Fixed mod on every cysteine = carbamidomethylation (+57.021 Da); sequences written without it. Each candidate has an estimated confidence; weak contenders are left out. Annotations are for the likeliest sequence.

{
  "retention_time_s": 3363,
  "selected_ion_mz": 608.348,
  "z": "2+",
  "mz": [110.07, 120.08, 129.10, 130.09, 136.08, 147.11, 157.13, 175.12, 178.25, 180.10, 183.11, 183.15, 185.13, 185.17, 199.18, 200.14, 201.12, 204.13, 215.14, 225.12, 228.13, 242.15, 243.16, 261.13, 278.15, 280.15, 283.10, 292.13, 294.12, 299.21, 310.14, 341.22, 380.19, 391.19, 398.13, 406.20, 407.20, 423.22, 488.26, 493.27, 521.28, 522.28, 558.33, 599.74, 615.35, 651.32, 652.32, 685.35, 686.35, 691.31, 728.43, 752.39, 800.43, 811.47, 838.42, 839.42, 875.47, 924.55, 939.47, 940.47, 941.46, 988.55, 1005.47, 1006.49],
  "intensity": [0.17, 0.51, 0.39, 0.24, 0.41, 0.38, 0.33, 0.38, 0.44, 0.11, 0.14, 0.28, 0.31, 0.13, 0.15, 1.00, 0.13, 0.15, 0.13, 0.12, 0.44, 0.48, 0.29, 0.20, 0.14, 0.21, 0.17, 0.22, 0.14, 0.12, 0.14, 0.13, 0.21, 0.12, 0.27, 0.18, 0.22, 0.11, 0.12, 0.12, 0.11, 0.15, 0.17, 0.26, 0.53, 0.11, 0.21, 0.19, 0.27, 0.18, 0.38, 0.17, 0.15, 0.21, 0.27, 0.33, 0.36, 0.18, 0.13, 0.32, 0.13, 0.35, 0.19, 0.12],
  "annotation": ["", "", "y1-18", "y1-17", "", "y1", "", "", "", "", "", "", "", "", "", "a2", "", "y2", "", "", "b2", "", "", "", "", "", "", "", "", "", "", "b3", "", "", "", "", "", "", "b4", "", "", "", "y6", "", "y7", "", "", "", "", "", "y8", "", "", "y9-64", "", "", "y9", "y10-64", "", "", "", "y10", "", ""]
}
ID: NIIM[Oxidation]IGPTGVGK - 0.90
Modifications: oxidation on M4
Chemical formula: C53H94N14O16S
Monoisotopic mass: 1214.6693 Da
Intensity explained: 33%

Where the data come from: The sample is from Moorella thermoacetica ATCC 39073. Sample details: strain: ATCC 39073. The proteins were cleaved with trypsin. The mass spectrometer used was Orbitrap Fusion Lumos, with HCD as the fragmentation method.